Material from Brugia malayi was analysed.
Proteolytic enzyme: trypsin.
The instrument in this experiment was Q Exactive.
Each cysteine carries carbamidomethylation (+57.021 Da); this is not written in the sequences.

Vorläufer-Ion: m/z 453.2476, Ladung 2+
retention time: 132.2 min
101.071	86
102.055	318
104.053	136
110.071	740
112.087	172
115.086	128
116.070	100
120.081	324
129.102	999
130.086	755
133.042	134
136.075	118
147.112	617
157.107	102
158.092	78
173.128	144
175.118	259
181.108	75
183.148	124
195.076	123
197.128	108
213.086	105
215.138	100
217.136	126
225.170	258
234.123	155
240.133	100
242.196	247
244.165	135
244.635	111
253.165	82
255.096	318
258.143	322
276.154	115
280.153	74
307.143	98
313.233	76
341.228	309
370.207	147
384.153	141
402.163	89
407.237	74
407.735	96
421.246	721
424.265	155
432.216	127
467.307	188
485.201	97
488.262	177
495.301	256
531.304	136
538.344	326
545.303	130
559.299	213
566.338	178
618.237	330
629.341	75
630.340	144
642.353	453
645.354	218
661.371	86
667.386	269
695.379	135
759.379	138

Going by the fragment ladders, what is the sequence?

The precursor appears at m/z 453.2476 with charge 2+; its neutral mass is 904.481 Da.

b-ion ladder, read starting at the N-terminus, from a single proton (1.007):
b 341.228: +340.221 = unidentified residues
b 488.262: +147.034 = M(+15.99)
b 559.299: +71.037 = A
b 630.340: +71.041 = A
b 759.379: +129.039 = E
Delta mass, final b ion to full peptide (MH+ minus water): 128.10 = K

These steps get as far as <gap 340.221>M[Oxidation]AAEK, leaving the gaps open.

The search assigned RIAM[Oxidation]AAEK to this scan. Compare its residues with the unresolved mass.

340.221: RIA, 340.222 by calculation
Whole peptide: calculated 904.480 Da, measured 904.481.

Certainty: 99%
Peaks accounted for:
E immonium	102.06
M immonium	104.05
R-NH3 immonium	112.09
y1-H2O	129.10
y1-NH3	130.09
y1	147.11
a2	242.20
b4(2+)	244.64
b2-NH3	253.17
y2-H2O	258.14
y2	276.15
b5(2+)	280.15
a3	313.23
b3	341.23
parent-CH4SO(2+)	421.25
b4-CH4SO	424.27
b4	488.26
b5-CH4SO	495.30
a5	531.30
b5	559.30
b6-CH4SO	566.34
b6	630.34
b7-CH4SO	695.38
b7	759.38